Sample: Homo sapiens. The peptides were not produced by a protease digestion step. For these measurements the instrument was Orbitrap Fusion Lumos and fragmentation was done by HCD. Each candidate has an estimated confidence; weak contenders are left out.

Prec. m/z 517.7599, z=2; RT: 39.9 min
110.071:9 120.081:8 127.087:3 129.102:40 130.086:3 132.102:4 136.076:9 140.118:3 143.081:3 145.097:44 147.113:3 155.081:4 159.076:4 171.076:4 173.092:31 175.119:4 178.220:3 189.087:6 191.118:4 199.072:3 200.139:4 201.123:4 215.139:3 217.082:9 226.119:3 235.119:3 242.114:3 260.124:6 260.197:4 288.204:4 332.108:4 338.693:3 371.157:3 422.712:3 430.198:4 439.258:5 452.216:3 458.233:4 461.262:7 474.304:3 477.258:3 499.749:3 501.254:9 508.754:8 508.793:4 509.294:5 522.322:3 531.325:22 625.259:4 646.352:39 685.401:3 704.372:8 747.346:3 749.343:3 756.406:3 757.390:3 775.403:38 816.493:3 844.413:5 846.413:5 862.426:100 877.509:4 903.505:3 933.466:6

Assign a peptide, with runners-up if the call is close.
{"TASEDGSVRL": 0.99}

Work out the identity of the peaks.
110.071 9 ?
120.081 8 ?
127.087 3 ?
129.102 40 ?
130.086 3 ?
132.102 4 y1
136.076 9 ?
140.118 3 ?
143.081 3 ?
145.097 44 a2
147.113 3 ?
155.081 4 b2-H2O
159.076 4 int. AS
171.076 4 ?
173.092 31 b2
175.119 4 ?
178.220 3 ?
189.087 6 int. SE-CO
191.118 4 ?
199.072 3 int. SE-H2O
200.139 4 ?
201.123 4 ?
215.139 3 ?
217.082 9 int. SE
226.119 3 ?
235.119 3 ?
242.114 3 b3-H2O
260.124 6 b3
260.197 4 ?
288.204 4 y2
332.108 4 int. SED
338.693 3 ?
371.157 3 b4-H2O
422.712 3 y8-H2O++
430.198 4 ?
439.258 5 ?
452.216 3 b9++
458.233 4 y9-H2O++
461.262 7 ?
474.304 3 y4
477.258 3 ?
499.749 3 ?
501.254 9 ?
508.754 8 p-H2O++
508.793 4 ?
509.294 5 ?
522.322 3 ?
531.325 22 y5
625.259 4 ?
646.352 39 y6
685.401 3 ?
704.372 8 ?
747.346 3 ?
749.343 3 ?
756.406 3 ?
757.390 3 y7-H2O
775.403 38 ?
816.493 3 ?
844.413 5 y8-H2O
846.413 5 ?
862.426 100 y8
877.509 4 ?
903.505 3 ?
933.466 6 y9

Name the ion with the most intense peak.
m/z 862.426 is assigned as y8, that is, the last 8 residues (SEDGSVRL), charge 1+.

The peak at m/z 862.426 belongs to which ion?
The ion observed at m/z 862.426 is y8. It represents the last 8 residues (SEDGSVRL), charge 1+.

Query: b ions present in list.
b2, b3 and b9.

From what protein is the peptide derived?
Telomerase protein component 1 (TEP1, Q99973), residues 2255 to 2264.